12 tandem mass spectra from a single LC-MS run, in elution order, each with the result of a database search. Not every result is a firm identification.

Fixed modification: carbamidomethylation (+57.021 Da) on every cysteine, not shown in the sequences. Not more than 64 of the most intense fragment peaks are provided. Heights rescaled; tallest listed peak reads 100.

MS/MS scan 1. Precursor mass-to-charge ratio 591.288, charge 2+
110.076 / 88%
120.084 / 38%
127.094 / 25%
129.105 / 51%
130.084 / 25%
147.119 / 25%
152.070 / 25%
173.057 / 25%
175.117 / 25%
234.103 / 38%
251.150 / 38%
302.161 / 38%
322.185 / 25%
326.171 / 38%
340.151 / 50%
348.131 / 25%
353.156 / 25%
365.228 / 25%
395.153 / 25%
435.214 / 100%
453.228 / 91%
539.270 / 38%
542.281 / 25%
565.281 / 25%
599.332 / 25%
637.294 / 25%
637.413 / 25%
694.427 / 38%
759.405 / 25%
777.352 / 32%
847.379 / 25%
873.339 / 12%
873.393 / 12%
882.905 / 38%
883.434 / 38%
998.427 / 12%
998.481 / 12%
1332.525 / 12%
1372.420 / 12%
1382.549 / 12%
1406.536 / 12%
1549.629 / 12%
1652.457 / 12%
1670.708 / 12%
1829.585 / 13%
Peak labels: no assignments
Peptide call: no confident match

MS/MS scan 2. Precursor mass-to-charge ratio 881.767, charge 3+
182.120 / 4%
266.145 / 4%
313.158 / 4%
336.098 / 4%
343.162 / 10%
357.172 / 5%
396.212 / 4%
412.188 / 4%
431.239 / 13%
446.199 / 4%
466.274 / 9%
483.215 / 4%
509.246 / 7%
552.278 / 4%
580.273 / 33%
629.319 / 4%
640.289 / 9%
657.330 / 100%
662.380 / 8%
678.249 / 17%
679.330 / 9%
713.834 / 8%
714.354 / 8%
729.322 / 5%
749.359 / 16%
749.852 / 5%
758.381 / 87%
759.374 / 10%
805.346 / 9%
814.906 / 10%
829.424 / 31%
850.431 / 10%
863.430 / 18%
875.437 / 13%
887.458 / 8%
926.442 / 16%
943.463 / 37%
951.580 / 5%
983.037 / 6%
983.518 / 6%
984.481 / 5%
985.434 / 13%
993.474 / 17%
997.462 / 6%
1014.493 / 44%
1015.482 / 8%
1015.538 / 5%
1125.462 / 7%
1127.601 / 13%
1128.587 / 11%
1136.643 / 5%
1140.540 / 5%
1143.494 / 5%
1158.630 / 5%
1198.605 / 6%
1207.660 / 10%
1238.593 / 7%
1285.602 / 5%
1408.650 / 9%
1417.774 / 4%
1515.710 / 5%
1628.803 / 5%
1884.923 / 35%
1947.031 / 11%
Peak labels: no assignments
Peptide call: no confident match

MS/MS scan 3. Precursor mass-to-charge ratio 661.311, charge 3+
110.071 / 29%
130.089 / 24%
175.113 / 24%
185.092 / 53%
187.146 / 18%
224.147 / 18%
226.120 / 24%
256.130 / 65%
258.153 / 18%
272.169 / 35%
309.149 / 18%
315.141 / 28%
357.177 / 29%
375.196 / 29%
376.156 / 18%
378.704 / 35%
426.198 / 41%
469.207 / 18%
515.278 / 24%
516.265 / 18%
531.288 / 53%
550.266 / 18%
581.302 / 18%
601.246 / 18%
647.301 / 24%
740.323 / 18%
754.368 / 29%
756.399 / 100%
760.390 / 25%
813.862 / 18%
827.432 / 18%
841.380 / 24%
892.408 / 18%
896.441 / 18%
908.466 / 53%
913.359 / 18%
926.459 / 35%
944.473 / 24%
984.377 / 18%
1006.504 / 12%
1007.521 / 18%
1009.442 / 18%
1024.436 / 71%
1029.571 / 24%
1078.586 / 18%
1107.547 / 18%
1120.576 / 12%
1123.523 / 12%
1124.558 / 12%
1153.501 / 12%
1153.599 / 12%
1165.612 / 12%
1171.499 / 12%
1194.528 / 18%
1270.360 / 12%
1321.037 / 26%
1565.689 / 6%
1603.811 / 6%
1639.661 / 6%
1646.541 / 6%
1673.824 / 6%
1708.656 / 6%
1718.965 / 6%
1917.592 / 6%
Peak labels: 375.196: y3, 531.288: y5, 756.399: y7, 378.704: y7++, 469.207: y8++, 1024.436: y9, 1123.523: y10, 1194.528: y11, 647.301: y12++, 185.092: b2, 256.130: b3, 357.177: b4, 926.459: y9-H3PO4, 426.198: b5-H2O
Peptide call: [+42.0106]-AAATSSSAVAVST[+79.9663]PQGVAER, probability 90%
Molecular formula: C78H133N24O34P
Monoisotopic mass: 1980.9154 Da

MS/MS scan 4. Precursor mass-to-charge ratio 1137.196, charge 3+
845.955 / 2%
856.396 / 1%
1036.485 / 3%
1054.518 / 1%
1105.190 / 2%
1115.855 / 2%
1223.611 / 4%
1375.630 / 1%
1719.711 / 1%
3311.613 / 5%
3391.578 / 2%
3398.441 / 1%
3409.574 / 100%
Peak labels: 1223.611: y11, 1054.518: y22++, 1375.630: y28++, 856.396: b8, 1719.711: b17, 1036.485: b10-H3PO4, 1115.855: precursor-CH4SO+++
Peptide call: [+42.0106]-ASSDEKPVPT[+79.9663]PASTGGDGGPAGKPTTTSTM[+15.9949]LLDK, probability 55%

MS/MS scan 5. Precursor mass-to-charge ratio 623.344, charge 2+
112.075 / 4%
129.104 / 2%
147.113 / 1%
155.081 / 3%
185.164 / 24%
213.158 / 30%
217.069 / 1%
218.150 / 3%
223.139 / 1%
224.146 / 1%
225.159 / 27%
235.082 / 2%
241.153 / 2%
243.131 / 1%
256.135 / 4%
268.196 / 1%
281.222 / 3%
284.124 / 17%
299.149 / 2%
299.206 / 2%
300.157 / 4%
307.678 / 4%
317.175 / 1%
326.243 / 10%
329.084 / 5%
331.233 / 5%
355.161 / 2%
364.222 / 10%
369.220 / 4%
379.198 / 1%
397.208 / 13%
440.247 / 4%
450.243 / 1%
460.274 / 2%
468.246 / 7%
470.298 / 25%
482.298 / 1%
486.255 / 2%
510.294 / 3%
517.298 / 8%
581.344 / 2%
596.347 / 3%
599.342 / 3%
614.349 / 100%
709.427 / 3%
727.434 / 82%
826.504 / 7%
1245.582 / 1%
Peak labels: 147.113: y1, 218.150: y2, 331.233: y3, 460.274: y4, 517.298: y5, 614.349: y6, 307.678: y6++, 596.347: y6-H2O, 440.247: b4-CH4SO, 284.124: int. PGE, 300.157: int. GEI, 397.208: int. PGEI, 468.246: int. PGEIA
Peptide call: KDM[+15.9949]IKPGEIAK, probability 75%

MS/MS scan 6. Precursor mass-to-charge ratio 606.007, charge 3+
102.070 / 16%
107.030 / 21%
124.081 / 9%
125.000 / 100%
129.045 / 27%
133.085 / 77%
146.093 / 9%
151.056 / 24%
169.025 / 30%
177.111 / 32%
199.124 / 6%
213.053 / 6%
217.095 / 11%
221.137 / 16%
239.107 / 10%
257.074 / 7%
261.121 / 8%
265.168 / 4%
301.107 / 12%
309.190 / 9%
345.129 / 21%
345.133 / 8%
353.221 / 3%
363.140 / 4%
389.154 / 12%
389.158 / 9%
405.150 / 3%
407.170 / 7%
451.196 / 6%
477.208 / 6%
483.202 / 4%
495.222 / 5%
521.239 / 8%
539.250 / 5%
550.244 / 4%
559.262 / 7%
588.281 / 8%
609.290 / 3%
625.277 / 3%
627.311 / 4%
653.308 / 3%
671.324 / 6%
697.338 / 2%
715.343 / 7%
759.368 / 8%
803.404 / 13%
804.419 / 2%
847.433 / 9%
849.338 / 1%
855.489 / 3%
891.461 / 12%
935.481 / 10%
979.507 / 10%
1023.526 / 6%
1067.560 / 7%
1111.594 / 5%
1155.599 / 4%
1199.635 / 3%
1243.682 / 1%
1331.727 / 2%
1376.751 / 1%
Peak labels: no assignments
Peptide call: unidentified

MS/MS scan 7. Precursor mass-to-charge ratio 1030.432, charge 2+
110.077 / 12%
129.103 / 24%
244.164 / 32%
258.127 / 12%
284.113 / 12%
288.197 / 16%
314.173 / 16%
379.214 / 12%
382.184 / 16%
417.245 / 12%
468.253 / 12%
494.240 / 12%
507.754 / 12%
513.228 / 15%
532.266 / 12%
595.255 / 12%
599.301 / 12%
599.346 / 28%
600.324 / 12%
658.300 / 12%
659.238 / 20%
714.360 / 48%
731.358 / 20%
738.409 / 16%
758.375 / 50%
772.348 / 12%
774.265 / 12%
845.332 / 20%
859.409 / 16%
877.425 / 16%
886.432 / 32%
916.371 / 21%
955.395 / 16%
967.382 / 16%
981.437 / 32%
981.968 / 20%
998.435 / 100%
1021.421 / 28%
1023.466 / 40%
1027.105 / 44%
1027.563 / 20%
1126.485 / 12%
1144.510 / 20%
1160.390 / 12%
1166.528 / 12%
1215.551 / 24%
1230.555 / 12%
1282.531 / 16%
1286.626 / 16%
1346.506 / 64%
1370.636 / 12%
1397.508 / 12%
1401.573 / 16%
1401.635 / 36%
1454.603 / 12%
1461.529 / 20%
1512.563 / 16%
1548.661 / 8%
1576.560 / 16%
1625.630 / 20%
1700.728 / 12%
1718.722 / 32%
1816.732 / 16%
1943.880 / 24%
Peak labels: 244.164: y2, 659.238: y5, 774.265: y6, 1346.506: y11, 1461.529: y12, 1576.560: y13, 845.332: y14++, 599.346: b5, 714.360: b6, 1144.510: b9, 1215.551: b10, 1401.635: b12, 1548.661: b13, 1816.732: b15, 129.103: y1-H2O, 595.255: y5-CH4SO, 967.382: y9-CH4SO, 1512.563: y13-CH4SO, 1126.485: b9-H2O, 1718.722: b15-H3PO4, 981.437: precursor-H3PO4++, 998.435: precursor-CH4SO++, 1021.421: precursor-H2O++
Peptide call: KIELDDWEDAADM[+15.9949]ST[+79.9663]PK, probability 50%; else KIELDDWEDAADM[+15.9949]S[+79.9663]TPK, probability 45%

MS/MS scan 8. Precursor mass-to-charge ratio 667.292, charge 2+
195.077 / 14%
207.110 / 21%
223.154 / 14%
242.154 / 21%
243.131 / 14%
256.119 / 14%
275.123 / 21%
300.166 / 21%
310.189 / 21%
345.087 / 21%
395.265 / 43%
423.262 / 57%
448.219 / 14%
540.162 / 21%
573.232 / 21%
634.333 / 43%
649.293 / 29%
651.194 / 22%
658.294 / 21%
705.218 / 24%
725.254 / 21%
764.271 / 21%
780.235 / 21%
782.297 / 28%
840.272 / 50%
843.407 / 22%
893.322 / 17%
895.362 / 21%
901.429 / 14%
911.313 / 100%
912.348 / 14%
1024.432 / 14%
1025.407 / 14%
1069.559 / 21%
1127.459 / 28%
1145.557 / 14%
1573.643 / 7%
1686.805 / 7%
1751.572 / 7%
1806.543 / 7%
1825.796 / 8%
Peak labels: no assignments
Peptide call: no confident match

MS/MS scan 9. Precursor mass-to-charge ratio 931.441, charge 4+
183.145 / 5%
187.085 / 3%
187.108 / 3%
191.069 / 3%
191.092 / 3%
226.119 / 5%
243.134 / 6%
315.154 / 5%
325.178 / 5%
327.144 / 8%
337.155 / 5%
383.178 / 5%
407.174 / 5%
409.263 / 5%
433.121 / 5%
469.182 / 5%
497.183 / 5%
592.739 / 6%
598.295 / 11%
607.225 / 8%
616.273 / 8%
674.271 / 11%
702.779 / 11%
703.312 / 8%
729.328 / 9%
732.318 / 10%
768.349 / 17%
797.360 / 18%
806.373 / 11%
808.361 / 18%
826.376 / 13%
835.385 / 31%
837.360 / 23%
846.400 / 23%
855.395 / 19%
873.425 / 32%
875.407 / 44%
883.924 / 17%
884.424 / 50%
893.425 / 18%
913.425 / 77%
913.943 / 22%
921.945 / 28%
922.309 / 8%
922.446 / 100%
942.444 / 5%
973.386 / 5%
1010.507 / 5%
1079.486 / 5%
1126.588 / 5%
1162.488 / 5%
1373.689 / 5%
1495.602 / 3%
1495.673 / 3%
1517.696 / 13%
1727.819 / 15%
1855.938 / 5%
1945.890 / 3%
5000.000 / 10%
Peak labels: no assignments
Peptide call: unknown

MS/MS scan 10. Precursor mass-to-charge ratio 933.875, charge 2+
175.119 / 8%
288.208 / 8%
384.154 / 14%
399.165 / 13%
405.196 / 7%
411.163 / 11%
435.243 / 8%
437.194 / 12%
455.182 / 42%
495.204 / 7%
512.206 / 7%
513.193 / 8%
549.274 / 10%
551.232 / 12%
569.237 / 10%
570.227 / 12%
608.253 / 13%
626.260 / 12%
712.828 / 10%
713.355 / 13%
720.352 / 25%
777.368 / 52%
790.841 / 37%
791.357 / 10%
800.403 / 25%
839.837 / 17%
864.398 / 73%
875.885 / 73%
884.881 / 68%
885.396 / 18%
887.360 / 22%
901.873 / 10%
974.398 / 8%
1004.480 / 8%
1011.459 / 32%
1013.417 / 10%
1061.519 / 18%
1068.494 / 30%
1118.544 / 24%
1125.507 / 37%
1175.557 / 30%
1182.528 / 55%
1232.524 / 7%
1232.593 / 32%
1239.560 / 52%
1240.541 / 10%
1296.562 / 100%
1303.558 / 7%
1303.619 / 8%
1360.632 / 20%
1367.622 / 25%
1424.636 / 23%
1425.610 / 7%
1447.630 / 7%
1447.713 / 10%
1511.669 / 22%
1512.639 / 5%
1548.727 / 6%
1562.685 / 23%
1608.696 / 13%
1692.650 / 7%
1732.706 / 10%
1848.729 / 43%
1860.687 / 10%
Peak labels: 175.119: y1, 288.208: y2, 435.243: y3, 549.274: y4, 720.352: y6, 777.368: y7, 864.398: y8, 1011.459: y9, 1068.494: y10, 1125.507: y11, 1182.528: y12, 1239.560: y13, 1296.562: y14, 1367.622: y15, 1424.636: y16, 712.828: y16++, 1511.669: y17, 839.837: y18++, 1692.650: b19, 800.403: y8-CH4SO, 1061.519: y11-CH4SO, 1175.557: y13-CH4SO, 1303.619: y15-CH4SO, 1360.632: y16-CH4SO, 790.841: y18-H3PO4++, 884.881: precursor-H3PO4++, 901.873: precursor-CH4SO++
Peptide call: TSS[+79.9663]SGAGGGGGFSGGNNM[+15.9949]LR, probability 50%; else TS[+79.9663]SSGAGGGGGFSGGNNM[+15.9949]LR, probability 20%; else T[+79.9663]SSSGAGGGGGFSGGNNM[+15.9949]LR, probability 15%; else TSSS[+79.9663]GAGGGGGFSGGNNM[+15.9949]LR, probability 10%

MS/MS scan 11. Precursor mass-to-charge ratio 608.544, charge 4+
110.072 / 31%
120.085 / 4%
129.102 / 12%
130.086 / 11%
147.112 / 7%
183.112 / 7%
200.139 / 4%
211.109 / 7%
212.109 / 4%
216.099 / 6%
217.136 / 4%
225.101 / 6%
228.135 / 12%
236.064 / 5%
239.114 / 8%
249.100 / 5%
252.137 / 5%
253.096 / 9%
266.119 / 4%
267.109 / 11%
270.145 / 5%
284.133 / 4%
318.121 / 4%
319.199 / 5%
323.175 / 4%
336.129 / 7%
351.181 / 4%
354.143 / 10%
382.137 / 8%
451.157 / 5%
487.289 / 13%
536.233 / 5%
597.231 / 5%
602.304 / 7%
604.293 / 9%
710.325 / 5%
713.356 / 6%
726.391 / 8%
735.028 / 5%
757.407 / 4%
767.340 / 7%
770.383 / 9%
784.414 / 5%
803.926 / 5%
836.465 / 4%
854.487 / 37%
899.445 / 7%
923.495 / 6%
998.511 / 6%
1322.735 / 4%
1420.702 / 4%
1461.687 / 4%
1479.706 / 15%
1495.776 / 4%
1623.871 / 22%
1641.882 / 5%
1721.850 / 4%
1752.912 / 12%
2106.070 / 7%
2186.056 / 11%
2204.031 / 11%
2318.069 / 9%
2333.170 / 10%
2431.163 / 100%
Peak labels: 147.112: y1, 319.199: y3, 487.289: y5, 854.487: y8, 1420.702: y13, 1721.850: y16, 2204.031: y20, 2318.069: y21, 228.135: b2, 767.340: b7, 129.102: y1-H2O, 130.086: y1-NH3, 836.465: y8-H2O, 1322.735: y13-H3PO4, 1623.871: y16-H3PO4, 1752.912: y17-H3PO4, 2106.070: y20-H3PO4, 211.109: b2-NH3, 1479.706: b14-H3PO4, 200.139: a2, 604.293: precursor-NH3++++, 2431.163: precursor, 216.099: int. NT, 225.101: int. DH-CO, 239.114: int. HE-CO, 249.100: int. HE-H2O, 252.137: int. PAT-H2O, 253.096: int. DH, 267.109: int. HE, 270.145: int. PAT, 336.129: int. TDH-H2O, 354.143: int. TDH, 382.137: int. DHE, 110.072: imm(H)
Peptide call: LNTDHEGPFGSRVS[+79.9663]PNRPATAK, probability 90%; else LNTDHEGPFGS[+79.9663]RVSPNRPATAK, probability 10%
Molecular formula: C100H160N33O36P
Monoisotopic mass: 2430.1441 Da

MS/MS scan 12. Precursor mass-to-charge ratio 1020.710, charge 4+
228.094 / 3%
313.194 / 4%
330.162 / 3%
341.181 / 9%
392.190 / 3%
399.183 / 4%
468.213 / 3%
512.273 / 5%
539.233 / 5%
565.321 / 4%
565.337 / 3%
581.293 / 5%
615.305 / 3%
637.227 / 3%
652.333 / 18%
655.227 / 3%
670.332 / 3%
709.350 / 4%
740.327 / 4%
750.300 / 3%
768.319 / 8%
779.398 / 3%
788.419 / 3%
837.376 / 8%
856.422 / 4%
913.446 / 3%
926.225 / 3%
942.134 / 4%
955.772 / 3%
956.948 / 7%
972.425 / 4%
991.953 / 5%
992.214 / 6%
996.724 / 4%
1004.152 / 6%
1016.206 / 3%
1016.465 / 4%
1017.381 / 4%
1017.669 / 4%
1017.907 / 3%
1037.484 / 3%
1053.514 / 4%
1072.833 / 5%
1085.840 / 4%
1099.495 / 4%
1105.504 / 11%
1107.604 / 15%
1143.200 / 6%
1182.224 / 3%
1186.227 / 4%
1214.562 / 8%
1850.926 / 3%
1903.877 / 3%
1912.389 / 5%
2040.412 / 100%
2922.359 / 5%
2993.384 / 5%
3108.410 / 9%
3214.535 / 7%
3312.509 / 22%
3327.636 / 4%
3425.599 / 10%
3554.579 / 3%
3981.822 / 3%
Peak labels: 565.337: y4, 1107.604: y10, 837.376: y15++, 955.772: y27+++, 2922.359: y28, 2993.384: y29, 3108.410: y30, 1085.840: y31+++, 3312.509: y32, 3425.599: y33, 1214.562: y35+++, 655.227: b6, 768.319: b7, 972.425: b9, 3214.535: y32-H3PO4, 3327.636: y33-H3PO4, 1912.389: y37-H3PO4++, 228.094: b3-H3PO4, 341.181: b4-H3PO4, 637.227: b6-H2O, 670.332: b7-H3PO4, 750.300: b7-H2O, 740.327: a7, 1016.206: precursor-H2O++++, 1016.465: precursor-NH3++++, 2040.412: precursor++
Peptide call: ASS[+79.9663]LSELGFDAGGASSGFFRPVADGCPAT[+79.9663]PTSSAVPHRR, probability 55%; else AS[+79.9663]SLSELGFDAGGASSGFFRPVADGCPAT[+79.9663]PTSSAVPHRR, probability 15%; else ASSLS[+79.9663]ELGFDAGGASSGFFRPVADGCPAT[+79.9663]PTSSAVPHRR, probability 10%

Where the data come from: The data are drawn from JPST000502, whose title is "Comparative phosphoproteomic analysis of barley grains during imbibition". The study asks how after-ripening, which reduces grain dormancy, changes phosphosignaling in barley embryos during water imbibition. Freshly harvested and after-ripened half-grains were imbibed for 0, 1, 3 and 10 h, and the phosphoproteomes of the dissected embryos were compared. Conditions of this sample: organism: Hordeum vulgare; strain: Golden Promise; material: embryo; extract: phosphopeptide enrichment (HAMMOC, titania). Cleaved with trypsin. Recorded on TripleTOF 5600.